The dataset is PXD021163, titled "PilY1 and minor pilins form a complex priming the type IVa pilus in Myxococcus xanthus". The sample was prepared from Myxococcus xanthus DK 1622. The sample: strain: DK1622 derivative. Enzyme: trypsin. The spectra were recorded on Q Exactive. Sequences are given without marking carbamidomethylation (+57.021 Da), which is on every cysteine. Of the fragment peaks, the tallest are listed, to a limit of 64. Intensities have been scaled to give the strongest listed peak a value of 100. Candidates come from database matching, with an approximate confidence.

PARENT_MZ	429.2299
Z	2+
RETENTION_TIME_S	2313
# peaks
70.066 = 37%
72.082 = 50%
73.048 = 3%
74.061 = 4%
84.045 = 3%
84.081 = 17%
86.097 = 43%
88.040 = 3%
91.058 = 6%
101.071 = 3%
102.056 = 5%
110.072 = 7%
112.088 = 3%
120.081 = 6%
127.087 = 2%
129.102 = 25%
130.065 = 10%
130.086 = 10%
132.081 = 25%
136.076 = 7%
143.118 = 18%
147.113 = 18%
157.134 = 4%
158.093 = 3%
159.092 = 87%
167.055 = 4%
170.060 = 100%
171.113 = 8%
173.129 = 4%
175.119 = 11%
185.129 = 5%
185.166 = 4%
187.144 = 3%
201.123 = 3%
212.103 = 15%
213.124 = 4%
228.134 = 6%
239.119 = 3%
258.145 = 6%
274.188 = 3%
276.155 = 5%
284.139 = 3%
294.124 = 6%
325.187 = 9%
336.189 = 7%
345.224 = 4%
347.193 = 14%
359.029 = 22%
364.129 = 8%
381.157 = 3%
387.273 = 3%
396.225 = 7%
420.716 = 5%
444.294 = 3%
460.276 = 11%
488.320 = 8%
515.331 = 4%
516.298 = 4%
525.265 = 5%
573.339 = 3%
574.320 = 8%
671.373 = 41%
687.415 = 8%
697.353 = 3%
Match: WPNIAEK, confident
Monoisotopic mass: 856.4443 Da
Mass error: +1.1 ppm
Bond coverage: 6 of 6
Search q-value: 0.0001
Source protein: Ferredoxin (MXAN_3051, Q1D7W4)
Species: Myxococcus xanthus
Observed mass: 856.445 Da
Stretches of unproven order: none
Assignments:
  70.07 P immonium
  84.05 E-18 immonium
  84.08 K-17 immonium
  86.10 L/I immonium
  102.06 E immonium
  129.10 y1-18
  130.09 y1-17
  147.11 y1
  159.09 W immonium
  258.15 y2-18
  276.16 y2
  284.14 b2
  325.19 internal PNI
  336.19 y6^2+
  347.19 y3
  381.16 b3-17
  396.23 internal PNIA
  420.72 precursor-17^2+
  460.28 y4
  525.27 internal PNIAE
  574.32 y5
  671.37 y6